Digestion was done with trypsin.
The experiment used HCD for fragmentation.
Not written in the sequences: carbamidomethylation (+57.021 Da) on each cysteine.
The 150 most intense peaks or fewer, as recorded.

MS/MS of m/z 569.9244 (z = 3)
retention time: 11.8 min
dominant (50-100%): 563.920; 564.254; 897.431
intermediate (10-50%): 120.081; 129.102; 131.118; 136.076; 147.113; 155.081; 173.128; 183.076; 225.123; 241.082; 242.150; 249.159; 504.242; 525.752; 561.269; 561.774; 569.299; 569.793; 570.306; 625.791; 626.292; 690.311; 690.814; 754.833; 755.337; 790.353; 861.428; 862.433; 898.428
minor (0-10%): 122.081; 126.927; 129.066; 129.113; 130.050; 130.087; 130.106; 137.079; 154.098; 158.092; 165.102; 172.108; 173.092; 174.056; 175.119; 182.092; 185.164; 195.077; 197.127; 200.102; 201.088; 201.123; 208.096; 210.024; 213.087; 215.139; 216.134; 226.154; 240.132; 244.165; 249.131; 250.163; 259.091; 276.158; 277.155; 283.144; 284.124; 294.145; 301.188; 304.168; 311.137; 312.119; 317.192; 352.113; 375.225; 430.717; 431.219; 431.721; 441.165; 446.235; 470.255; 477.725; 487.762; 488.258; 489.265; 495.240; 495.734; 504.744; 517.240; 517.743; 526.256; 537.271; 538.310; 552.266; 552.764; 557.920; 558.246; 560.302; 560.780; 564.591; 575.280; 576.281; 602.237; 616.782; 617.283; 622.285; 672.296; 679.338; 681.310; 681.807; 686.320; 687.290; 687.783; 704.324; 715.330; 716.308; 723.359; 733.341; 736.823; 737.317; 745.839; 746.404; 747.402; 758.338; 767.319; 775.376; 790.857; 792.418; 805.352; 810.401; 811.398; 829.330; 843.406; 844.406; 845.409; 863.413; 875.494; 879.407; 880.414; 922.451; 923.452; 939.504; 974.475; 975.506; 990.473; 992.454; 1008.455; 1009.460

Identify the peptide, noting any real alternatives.
#1 QAEEEAW(kyn)REEEAAR	90%

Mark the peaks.
563.920 p-H2O 3+, 564.254 p-H2O 3+ isotope, 561.269 y9 2+, 754.833 y12 2+, 625.791 y10 2+, 690.311 y11 2+, 755.337 y12 2+ isotope, 525.752 y8 2+, 561.774 y9 2+ isotope, 626.292 y10 2+ isotope, 241.082 int. EE-H2O, 690.814 y11 2+ isotope, 790.353 y13 2+, 183.076 b2-NH3, 175.119 y1, 564.591 p-H2O 3+ 2nd isotope, 681.310 y11-H2O 2+, 558.246 y5-NH3, 430.717 y7 2+, 182.092 b2-H2O, 259.091 int. EE, 446.235 y4, 312.119 b3-NH3, 517.240 y8-NH3 2+, 616.782 y10-H2O 2+, 790.857 y13 2+ isotope, 704.324 y6, 317.192 y3, 552.266 y9-H2O 2+, 526.256 y8 2+ isotope, 687.290 y6-NH3, 172.108 a2, 200.102 b2, 575.280 y5, 311.137 b3-H2O, 431.219 y7 2+ isotope, 681.807 y11-H2O 2+ isotope, 441.165 b4-NH3, 129.113 immonium R, 552.764 y9-H2O 2+ isotope, 517.743 y8-NH3 2+ isotope, 201.088 int. AE, 617.283 y10-H2O 2+ isotope, 173.092 int. AE-CO, 158.092 y1-NH3, 767.319 b13 2+, 576.281 y5 isotope

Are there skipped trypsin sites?
1 skipped, after R8.

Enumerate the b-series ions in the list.
b2 and b13.